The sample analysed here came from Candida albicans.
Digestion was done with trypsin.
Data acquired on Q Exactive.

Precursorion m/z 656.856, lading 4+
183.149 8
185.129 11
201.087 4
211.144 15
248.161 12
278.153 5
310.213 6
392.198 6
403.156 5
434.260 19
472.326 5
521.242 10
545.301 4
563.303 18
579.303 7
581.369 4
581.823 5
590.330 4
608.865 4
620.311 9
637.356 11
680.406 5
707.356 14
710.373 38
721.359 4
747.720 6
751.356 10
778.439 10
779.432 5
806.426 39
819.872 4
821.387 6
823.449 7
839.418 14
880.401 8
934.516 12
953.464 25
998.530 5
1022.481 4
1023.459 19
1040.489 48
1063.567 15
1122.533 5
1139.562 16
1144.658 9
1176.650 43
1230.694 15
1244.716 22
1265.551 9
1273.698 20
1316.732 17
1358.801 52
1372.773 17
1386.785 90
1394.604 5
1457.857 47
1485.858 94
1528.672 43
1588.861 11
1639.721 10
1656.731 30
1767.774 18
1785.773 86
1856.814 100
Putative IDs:
  GHRVEQVKELPLVVSNEFESVTK (confidence 99%)
Formula: C116H190N32O37
Theoretical neutral mass: 2623.3970 Da
Intensity explained: 56%
Cleavages seen: 16 of 22
From protein: Large ribosomal subunit protein uL4 (RPL4B, A0A1D8PFV1)
Location: 140-162
Taxon: Candida albicans
Observed mass: 2623.395 Da
Residues the ladder does not order: G1-E5, S20-V21, T22-K23
Annotation: 183.149 (internal LP-CO), 211.144 (internal LP), 248.161 (y2), 310.213 (internal PLV), 434.260 (y4), 545.301 (y5-H2O), 563.303 (y5), 579.303 (b5), 637.356 (b11^2+), 707.356 (b6), 710.373 (y6), 806.426 (b7), 839.418 (y7), 934.516 (b8), 953.464 (y8), 1022.481 (y9-H2O), 1023.459 (y9-NH3), 1040.489 (y9), 1063.567 (b9), 1122.533 (y10-NH3), 1139.562 (y10), 1176.650 (b10), 1273.698 (b11), 1358.801 (a12), 1386.785 (b12), 1457.857 (a13), 1485.858 (b13)